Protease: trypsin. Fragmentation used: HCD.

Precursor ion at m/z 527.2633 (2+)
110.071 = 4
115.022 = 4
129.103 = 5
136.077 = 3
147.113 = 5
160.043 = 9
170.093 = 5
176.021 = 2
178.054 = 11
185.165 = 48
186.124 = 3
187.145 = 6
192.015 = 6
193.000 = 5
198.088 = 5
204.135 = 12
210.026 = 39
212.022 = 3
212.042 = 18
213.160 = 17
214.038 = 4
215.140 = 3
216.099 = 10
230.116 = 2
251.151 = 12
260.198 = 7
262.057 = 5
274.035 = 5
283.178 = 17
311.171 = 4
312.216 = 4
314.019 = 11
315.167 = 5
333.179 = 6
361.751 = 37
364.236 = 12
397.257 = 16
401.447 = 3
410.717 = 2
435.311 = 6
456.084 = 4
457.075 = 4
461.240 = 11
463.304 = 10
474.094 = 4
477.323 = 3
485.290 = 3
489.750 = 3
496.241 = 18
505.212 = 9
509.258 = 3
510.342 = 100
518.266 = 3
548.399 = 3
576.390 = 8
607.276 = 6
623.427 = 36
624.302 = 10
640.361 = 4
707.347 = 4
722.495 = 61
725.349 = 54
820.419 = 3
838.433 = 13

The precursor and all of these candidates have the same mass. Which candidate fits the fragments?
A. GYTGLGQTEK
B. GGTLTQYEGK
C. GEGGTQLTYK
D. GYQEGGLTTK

B = GGTLTQYEGK. Matching the b and y ions to the spectrum gives 1 for A, 8 for B, 1 for C and 1 for D.

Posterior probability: 99%
Annotated peaks: 147.113 = y1 +K, 204.135 = y2 +G, 333.179 = y3 +E, 496.241 = y4 +Y, 624.302 = y5 +Q, 725.349 = y6 +T, 838.433 = y7 +L, 216.099 = b3 +GGT, 129.103 = y1-H2O, 186.124 = y2-H2O, 315.167 = y3-H2O, 607.276 = y5-NH3, 820.419 = y7-H2O, 410.717 = y7-H2O 2+, 461.240 = y8-H2O 2+, 489.750 = y9-H2O 2+, 198.088 = b3-H2O, 311.171 = b4-H2O, 518.266 = precursor-H2O 2+, 136.077 = immonium Y